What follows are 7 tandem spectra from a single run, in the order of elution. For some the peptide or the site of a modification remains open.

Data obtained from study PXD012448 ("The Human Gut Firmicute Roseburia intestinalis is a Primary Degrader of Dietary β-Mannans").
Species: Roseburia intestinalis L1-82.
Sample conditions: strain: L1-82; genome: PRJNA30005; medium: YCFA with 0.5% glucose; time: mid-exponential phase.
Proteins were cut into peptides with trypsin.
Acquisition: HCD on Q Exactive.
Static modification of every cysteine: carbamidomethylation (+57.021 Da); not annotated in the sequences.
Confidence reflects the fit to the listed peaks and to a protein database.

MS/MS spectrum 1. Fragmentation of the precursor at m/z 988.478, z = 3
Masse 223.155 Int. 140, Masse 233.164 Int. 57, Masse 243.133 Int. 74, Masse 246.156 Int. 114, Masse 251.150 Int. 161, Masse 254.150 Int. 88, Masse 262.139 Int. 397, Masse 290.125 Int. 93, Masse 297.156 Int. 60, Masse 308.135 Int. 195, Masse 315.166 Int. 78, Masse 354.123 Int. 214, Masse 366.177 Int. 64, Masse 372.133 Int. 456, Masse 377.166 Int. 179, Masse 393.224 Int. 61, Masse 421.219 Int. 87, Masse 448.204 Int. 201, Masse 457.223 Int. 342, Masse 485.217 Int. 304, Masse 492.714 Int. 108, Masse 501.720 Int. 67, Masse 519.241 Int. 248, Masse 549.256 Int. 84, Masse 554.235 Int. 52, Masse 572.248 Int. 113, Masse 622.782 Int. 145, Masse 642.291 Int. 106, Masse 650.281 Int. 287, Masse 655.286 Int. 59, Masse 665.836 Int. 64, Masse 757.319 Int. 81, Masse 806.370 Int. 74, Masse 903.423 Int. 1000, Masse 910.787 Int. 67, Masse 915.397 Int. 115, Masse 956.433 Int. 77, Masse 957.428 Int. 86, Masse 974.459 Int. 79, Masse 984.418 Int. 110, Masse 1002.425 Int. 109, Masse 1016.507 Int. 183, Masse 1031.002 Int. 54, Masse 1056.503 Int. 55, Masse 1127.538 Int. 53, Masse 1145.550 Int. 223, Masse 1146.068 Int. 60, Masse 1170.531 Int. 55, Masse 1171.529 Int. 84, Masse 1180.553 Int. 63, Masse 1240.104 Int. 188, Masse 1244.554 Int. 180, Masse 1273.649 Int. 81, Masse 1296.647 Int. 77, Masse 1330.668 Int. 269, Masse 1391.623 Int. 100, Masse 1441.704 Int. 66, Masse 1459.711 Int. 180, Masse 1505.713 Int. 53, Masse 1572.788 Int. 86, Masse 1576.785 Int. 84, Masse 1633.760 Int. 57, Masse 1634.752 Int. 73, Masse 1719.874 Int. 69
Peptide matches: {"M[Oxidation]SHISTGGGASLEFLEGKELPGVMAADDK": 0.99}
PTMs: oxidation on M1
Elemental formula: C126H203N33O45S2
Calculated monoisotopic mass: 2962.4052 Da
Backbone bonds with an ion: 20 of 28
Ion assignments: int HI-CO = 223.155 | int LE = 243.133 | int HI = 251.150 | int PGV = 254.150 | y(2) = 262.139 | int EGK-H2O = 297.156 | b(3)-CH4SO = 308.135 | int EGK = 315.166 | b(3)-H2O = 354.123 | y(7)-H2O++ = 366.177 | b(3) = 372.133 | y(3) = 377.166 | b(4)-CH4SO = 421.219 | y(4) = 448.204 | a(4) = 457.223 | b(4) = 485.217 | b(11)-H2O++ = 492.714 | b(11)++ = 501.720 | y(5) = 519.241 | b(12)-H2O++ = 549.256 | b(5)-H2O = 554.235 | b(5) = 572.248 | b(13)++ = 622.782 | y(6) = 650.281 | b(6)-H2O = 655.286 | y(13)++ = 665.836 | y(8) = 806.370 | y(9) = 903.423 | b(10) = 915.397 | b(19)++ = 974.459 | b(11)-H2O = 984.418 | b(11) = 1002.425 | y(10) = 1016.507 | b(20)++ = 1031.002 | y(11)-H2O = 1127.538 | y(11) = 1145.550 | y(23)++ = 1146.068 | b(13)-CH4SO = 1180.553 | y(25)++ = 1240.104 | b(13) = 1244.554 | y(12) = 1273.649 | y(26)++ = 1296.647 | y(13) = 1330.668 | b(14) = 1391.623 | y(14)-H2O = 1441.704 | y(14) = 1459.711 | y(15) = 1572.788 | b(16) = 1633.760 | b(16) isotope = 1634.752 | y(16) = 1719.874

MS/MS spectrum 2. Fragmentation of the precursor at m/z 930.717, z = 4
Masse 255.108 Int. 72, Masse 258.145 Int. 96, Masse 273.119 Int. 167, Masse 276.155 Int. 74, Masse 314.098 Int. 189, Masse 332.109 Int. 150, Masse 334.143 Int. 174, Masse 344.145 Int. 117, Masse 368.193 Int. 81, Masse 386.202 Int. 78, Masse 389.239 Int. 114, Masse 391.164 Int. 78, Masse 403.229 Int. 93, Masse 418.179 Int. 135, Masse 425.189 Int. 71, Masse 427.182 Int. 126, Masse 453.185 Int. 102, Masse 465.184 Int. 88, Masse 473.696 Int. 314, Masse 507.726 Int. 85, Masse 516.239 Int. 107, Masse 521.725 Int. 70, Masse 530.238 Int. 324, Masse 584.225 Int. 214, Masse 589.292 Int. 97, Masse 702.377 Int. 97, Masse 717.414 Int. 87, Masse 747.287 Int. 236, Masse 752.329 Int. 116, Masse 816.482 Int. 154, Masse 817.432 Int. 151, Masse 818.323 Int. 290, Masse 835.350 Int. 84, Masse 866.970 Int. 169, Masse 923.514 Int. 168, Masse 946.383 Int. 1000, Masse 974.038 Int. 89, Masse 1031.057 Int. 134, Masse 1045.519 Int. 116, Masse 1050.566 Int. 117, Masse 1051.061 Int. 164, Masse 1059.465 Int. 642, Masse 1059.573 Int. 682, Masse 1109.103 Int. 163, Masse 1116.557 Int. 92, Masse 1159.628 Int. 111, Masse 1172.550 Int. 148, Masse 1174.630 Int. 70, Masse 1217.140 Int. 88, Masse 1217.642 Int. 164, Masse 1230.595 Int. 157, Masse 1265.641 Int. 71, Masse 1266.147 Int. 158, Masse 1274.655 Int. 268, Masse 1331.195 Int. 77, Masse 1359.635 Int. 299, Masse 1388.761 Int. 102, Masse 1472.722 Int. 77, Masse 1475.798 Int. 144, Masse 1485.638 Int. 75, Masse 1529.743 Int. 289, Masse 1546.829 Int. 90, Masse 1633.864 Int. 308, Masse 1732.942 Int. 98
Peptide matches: {"SNNHMYAQIIDDTVGNTLVSASTLDKDVKAELEK": 0.99}
PTMs: none
Elemental formula: C158H259N43O58S
Calculated monoisotopic mass: 3718.8360 Da
Backbone bonds with an ion: 24 of 33
Ion assignments: int GNT-H2O = 255.108 | y(2)-H2O = 258.145 | int GNT = 273.119 | y(2) = 276.155 | int DDT-H2O = 314.098 | int DDT = 332.109 | int IDD = 344.145 | int GNTL = 386.202 | y(3) = 389.239 | a(4) = 425.189 | b(4) = 453.185 | b(8)-NH3++ = 465.184 | b(8)++ = 473.696 | b(9)-NH3++ = 521.725 | b(9)++ = 530.238 | b(5) = 584.225 | y(6) = 717.414 | b(6) = 747.287 | b(13)++ = 752.329 | y(7) = 816.482 | y(15)++ = 817.432 | b(7) = 818.323 | y(16)++ = 866.970 | y(17)++ = 923.514 | b(8) = 946.383 | y(18)++ = 974.038 | y(19)++ = 1031.057 | y(20)-H2O++ = 1050.566 | y(20)-NH3++ = 1051.061 | b(9) = 1059.465 | y(20)++ = 1059.573 | y(21)++ = 1109.103 | y(22)++ = 1159.628 | b(10) = 1172.550 | y(10) = 1174.630 | y(23)++ = 1217.140 | y(23)++ isotope = 1217.642 | y(24)-H2O++ = 1265.641 | y(24)-NH3++ = 1266.147 | y(24)++ = 1274.655 | y(25)++ = 1331.195 | y(12) = 1388.761 | y(13) = 1475.798 | b(13)-H2O = 1485.638 | y(14) = 1546.829 | y(15) = 1633.864 | y(16) = 1732.942

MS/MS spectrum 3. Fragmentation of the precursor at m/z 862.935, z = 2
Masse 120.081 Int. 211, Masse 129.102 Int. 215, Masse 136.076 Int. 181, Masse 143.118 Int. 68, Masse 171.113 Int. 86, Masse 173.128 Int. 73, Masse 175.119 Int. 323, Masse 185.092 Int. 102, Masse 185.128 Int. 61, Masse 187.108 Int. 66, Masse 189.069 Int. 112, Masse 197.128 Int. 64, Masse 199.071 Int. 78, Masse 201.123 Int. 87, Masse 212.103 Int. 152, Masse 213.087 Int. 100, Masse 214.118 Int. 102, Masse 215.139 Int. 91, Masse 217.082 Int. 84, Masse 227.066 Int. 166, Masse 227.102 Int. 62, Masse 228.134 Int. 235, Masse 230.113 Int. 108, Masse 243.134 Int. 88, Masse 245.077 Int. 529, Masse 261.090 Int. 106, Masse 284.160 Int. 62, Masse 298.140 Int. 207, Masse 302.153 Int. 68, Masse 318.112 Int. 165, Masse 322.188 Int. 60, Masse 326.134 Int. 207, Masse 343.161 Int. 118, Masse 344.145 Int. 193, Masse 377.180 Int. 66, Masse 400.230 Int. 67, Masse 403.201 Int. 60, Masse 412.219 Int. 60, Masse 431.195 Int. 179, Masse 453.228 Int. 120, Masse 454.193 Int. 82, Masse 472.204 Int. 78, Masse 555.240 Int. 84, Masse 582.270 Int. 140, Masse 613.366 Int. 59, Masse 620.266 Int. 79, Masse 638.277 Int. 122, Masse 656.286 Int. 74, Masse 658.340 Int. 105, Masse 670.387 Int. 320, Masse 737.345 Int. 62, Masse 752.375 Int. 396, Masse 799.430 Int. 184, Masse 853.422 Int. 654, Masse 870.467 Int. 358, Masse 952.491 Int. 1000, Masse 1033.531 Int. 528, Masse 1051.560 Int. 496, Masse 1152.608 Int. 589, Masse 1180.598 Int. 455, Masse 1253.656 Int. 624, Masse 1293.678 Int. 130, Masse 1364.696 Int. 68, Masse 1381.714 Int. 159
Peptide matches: {"EDVQTTVVTGIEMFR": 0.99}
PTMs: none
Elemental formula: C74H121N19O26S
Calculated monoisotopic mass: 1723.8451 Da
Backbone bonds with an ion: 12 of 14
Ion assignments: F immonium = 120.081 | int TV-CO = 173.128 | y(1) = 175.119 | int TV = 201.123 | int QT-H2O = 212.103 | int IE-CO = 215.139 | a(2) = 217.082 | b(2)-H2O = 227.066 | int VQ = 228.134 | int QT = 230.113 | int IE = 243.134 | b(2) = 245.077 | int EM = 261.090 | y(2) = 322.188 | b(3)-H2O = 326.134 | int DVQ = 343.161 | b(3) = 344.145 | y(3) = 453.228 | b(4)-H2O = 454.193 | b(4) = 472.204 | b(5)-H2O = 555.240 | y(4) = 582.270 | b(6)-H2O = 656.286 | y(6) = 752.375 | y(7) = 853.422 | y(8) = 952.491 | y(9) = 1051.560 | y(10) = 1152.608 | y(11) = 1253.656 | y(12)-NH3 = 1364.696 | y(12) = 1381.714
Probably mixed in: IGMELFYAEGPEIVR/2 at m/z 862.44, with b(2) = 171.113 | b(3) = 302.153 | b(4) = 431.195 | y(5) = 613.366 | y(6) = 670.387 | y(7) = 799.430 | y(8) = 870.467 | y(9) = 1033.531 | y(10) = 1180.598 | y(11) = 1293.678

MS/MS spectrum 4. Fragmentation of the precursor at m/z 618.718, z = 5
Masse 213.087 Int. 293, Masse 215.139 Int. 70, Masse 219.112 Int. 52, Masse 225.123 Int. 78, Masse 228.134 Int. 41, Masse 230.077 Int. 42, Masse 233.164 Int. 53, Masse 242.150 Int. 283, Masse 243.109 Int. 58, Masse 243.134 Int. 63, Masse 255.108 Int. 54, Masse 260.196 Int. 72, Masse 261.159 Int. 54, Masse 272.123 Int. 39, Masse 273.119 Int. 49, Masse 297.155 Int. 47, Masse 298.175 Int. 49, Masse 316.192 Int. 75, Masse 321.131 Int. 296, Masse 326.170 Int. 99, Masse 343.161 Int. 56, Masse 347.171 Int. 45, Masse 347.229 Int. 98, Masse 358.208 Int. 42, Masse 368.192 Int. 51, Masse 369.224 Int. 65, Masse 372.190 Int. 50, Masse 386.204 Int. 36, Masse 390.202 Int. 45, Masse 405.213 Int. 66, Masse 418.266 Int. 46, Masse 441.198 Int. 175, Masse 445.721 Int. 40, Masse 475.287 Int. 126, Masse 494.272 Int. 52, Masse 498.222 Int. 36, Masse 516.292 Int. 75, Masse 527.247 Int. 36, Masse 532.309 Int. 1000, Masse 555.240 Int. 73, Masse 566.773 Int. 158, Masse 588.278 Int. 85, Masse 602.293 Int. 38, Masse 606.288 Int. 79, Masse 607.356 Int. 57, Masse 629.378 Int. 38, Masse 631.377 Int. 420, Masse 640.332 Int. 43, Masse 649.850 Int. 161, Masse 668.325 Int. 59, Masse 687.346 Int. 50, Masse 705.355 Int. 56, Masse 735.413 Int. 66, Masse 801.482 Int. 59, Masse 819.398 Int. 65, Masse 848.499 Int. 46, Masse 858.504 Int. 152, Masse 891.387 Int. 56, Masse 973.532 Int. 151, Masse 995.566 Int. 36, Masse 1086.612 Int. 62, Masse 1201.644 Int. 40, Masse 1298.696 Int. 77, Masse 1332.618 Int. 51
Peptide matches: {"IQYGGSVNAGNAAELFAQPDIDGGLVGGASLK": 0.99}
PTMs: none
Elemental formula: C135H213N37O46
Calculated monoisotopic mass: 3088.5465 Da
Backbone bonds with an ion: 18 of 31
Ion assignments: int PD = 213.087 | int EL-CO = 215.139 | int FA = 219.112 | b(2)-NH3 = 225.123 | int GGL = 228.134 | int DGG = 230.077 | int LF-CO = 233.164 | b(2) = 242.150 | int NAG = 243.109 | int EL = 243.134 | y(2) = 260.196 | int LF = 261.159 | int AAE = 272.123 | int GGAS = 273.119 | int AQP = 297.155 | y(7)++ = 316.192 | int PDI = 326.170 | int IDGG = 343.161 | int FAQ = 347.171 | y(3) = 347.229 | int SVNA = 372.190 | int ELF = 390.202 | b(3) = 405.213 | y(4) = 418.266 | int PDID = 441.198 | y(5) = 475.287 | int PDIDG = 498.222 | y(6) = 532.309 | int PDIDGG = 555.240 | b(6)-H2O = 588.278 | b(6) = 606.288 | y(7) = 631.377 | y(14)++ = 649.850 | b(7)-H2O = 687.346 | b(7) = 705.355 | y(9) = 801.482 | b(8) = 819.398 | y(10) = 858.504 | y(11) = 973.532 | y(12) = 1086.612 | y(13) = 1201.644 | y(14) = 1298.696 | b(14) = 1332.618

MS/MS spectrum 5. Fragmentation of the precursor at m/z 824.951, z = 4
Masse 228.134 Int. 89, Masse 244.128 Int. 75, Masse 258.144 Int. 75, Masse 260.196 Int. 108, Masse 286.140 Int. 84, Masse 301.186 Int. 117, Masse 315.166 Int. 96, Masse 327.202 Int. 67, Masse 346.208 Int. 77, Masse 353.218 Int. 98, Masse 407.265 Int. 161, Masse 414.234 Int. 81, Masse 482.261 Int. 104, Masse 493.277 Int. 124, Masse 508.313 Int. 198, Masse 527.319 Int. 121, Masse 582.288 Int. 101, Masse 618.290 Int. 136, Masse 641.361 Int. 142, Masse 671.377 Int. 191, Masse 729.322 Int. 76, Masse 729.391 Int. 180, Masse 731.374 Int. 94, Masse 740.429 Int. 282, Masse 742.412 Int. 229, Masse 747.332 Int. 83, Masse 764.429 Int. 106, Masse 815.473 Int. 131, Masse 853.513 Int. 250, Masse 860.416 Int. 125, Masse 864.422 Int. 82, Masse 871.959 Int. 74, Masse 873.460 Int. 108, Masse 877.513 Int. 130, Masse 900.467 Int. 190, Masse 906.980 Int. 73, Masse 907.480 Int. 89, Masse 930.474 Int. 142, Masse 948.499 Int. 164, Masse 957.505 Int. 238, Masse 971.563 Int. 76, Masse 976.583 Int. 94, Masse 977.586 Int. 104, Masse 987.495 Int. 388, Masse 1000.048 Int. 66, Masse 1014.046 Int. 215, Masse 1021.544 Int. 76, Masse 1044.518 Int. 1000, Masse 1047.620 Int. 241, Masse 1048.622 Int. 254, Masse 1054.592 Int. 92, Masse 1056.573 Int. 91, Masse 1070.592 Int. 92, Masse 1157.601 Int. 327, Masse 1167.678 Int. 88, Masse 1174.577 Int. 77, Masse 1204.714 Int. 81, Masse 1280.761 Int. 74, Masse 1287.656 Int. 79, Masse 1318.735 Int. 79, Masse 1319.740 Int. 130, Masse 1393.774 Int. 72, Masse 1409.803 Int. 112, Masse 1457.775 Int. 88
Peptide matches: {"VADKLNVISNLLEKCDTLIIGGGMAYTFLK": 0.99}
PTMs: only the fixed ones
Elemental formula: C148H246N36O44S2
Calculated monoisotopic mass: 3295.7560 Da
Backbone bonds with an ion: 23 of 29
Ion assignments: int LN = 228.134 | int DK = 244.128 | a(3) = 258.144 | y(2) = 260.196 | b(3) = 286.140 | int ADK = 315.166 | int LNV = 327.202 | y(3) = 407.265 | b(4) = 414.234 | y(4) = 508.313 | b(5) = 527.319 | b(6) = 641.361 | y(5) = 671.377 | b(7) = 740.429 | y(6) = 742.412 | b(8) = 853.513 | y(7) = 873.460 | b(16)++ = 906.980 | b(16)++ isotope = 907.480 | y(8) = 930.474 | b(17)-H2O++ = 948.499 | b(17)++ = 957.505 | y(9) = 987.495 | b(18)++ = 1014.046 | y(10) = 1044.518 | b(10) = 1054.592 | b(19)++ = 1070.592 | y(11) = 1157.601 | b(11) = 1167.678 | b(12) = 1280.761 | b(13) = 1409.803

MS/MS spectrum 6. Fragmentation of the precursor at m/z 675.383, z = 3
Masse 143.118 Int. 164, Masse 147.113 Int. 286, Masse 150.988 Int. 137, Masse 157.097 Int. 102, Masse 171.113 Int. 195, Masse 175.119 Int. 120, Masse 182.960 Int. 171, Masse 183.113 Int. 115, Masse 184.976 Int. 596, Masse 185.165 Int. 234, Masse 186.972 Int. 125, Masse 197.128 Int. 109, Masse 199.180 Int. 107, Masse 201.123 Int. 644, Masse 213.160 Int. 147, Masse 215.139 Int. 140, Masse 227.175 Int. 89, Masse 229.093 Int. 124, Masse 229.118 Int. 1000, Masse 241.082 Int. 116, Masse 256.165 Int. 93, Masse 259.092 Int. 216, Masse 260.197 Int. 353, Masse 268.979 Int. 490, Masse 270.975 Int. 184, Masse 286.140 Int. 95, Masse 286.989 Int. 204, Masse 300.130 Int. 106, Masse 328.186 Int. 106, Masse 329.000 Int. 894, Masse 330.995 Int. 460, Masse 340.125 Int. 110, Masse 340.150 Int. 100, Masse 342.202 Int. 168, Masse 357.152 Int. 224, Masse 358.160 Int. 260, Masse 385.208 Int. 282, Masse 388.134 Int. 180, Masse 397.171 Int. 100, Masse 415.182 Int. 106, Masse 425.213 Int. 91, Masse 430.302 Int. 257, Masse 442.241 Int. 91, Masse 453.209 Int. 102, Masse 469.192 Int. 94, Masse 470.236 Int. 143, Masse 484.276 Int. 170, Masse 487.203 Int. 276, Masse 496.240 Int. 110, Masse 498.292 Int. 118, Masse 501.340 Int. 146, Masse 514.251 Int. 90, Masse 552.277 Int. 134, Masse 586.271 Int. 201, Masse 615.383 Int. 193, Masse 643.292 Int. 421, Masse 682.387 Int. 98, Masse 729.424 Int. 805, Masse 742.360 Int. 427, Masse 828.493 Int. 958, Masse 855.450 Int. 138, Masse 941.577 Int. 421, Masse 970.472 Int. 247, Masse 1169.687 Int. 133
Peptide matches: {"VEEEVGVIDILVNNAGIIK": 0.99}
PTMs: none
Elemental formula: C90H154N22O30
Calculated monoisotopic mass: 2023.1201 Da
Backbone bonds with an ion: 16 of 18
Ion assignments: int GI-CO = 143.118 | y(1) = 147.113 | int VG = 157.097 | int GI = 171.113 | int VI-CO = 185.165 | int IL-CO = 199.180 | a(2) = 201.123 | int VI = 213.160 | int IL = 227.175 | int NN = 229.093 | b(2) = 229.118 | int EE-H2O = 241.082 | int VGV = 256.165 | int EE = 259.092 | y(2) = 260.197 | int EVG = 286.140 | int NNA = 300.130 | int VID = 328.186 | b(3)-H2O = 340.150 | int IDI = 342.202 | int NNAG = 357.152 | b(3) = 358.160 | int EVGV = 385.208 | int EEE = 388.134 | int EEVG = 415.182 | y(4) = 430.302 | b(4)-H2O = 469.192 | b(4) = 487.203 | y(5) = 501.340 | b(5) = 586.271 | y(6) = 615.383 | b(6) = 643.292 | y(7) = 729.424 | b(7) = 742.360 | y(8) = 828.493 | b(8) = 855.450 | y(9) = 941.577 | b(9) = 970.472 | y(11) = 1169.687

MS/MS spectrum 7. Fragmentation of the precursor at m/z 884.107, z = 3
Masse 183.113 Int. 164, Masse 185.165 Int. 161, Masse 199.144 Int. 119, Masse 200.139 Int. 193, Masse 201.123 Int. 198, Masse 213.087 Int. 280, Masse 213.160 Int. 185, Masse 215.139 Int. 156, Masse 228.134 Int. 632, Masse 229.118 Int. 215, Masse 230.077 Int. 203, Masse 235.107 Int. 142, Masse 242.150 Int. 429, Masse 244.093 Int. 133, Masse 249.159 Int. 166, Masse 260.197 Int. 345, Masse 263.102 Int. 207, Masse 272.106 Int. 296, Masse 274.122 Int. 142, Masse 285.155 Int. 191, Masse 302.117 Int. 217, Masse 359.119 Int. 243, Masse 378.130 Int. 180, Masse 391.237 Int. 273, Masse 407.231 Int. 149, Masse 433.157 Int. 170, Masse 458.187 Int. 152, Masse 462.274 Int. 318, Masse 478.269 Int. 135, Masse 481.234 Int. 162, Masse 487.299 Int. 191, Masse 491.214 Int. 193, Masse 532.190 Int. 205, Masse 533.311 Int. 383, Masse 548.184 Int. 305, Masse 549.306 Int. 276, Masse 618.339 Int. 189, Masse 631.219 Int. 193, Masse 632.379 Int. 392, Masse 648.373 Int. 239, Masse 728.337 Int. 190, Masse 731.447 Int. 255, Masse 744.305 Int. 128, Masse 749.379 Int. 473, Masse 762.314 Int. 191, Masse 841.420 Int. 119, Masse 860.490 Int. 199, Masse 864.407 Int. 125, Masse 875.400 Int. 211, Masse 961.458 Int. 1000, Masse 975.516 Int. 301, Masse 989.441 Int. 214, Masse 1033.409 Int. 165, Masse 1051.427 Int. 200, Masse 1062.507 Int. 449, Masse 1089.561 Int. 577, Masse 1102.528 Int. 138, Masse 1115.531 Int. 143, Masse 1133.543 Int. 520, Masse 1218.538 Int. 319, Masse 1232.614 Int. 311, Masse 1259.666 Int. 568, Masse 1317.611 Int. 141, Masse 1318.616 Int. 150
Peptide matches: {"ASMPGMM[Oxidation]DTILNLGLNDEVVAAMIK": 0.50, "ASMPGM[Oxidation]MDTILNLGLNDEVVAAMIK": 0.40}
Same sequence; the site is what is uncertain.
Ion assignments for the leading candidate: int VAA = 242.150 | y(2) = 260.197 | b(3)-H2O = 272.106 | int AAM = 274.122 | int NLG = 285.155 | int NDE = 359.119 | y(3) = 391.237 | int PGMM[Oxidation] = 433.157 | int NDEV = 458.187 | y(4) = 462.274 | y(5) = 533.311 | int PGMM[Oxidation]D = 548.184 | y(6) = 632.379 | y(7) = 731.447 | y(8) = 860.490 | y(9) = 975.516 | b(10)-H2O = 1033.409 | b(10) = 1051.427 | y(10) = 1089.561 | y(12) = 1259.666